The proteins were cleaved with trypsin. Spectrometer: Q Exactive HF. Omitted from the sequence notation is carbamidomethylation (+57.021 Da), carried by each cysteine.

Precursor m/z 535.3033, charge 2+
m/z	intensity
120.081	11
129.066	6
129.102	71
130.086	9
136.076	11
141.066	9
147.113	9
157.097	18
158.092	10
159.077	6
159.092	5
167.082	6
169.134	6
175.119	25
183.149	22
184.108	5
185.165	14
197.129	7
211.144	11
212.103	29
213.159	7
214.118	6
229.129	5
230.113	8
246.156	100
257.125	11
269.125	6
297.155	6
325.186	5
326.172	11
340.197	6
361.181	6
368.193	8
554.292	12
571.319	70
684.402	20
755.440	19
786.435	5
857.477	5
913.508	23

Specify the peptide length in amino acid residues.
11 residues.

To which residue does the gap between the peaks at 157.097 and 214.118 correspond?
The two peaks differ by 57.021; this matches glycine (G), residue mass 57.021.

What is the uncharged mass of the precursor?
Evaluating 2 × (m/z − 1.00728) gives 1068.592 Da.

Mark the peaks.
175.119 = y1 +R | 246.156 = y2 +A | 361.181 = y3 +D | 571.319 = y5 +PL | 684.402 = y6 +L | 755.440 = y7 +A | 913.508 = y9 +GT | 157.097 = b2 +GV | 214.118 = b3 +G | 158.092 = y1-NH3 | 229.129 = y2-NH3 | 554.292 = y5-NH3 | 297.155 = b4-H2O | 368.193 = b5-H2O | 129.102 = a2 | 141.066 = int GT-H2O | 159.077 = int GT | 183.149 = int LP-CO | 211.144 = int LP | 212.103 = int GTA-H2O | 230.113 = int GTA | 326.172 = int PLD

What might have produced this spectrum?
GVGTALPLDAR
ID confidence: 99%

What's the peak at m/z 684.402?
Assignment for m/z 684.402: y6, i.e. the last 6 residues (LPLDAR), charge 1+.

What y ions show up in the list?
y1, y2, y3, y5, y6, y7 and y9.

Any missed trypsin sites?
Missed cleavages: none.

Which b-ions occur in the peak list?
b2 and b3.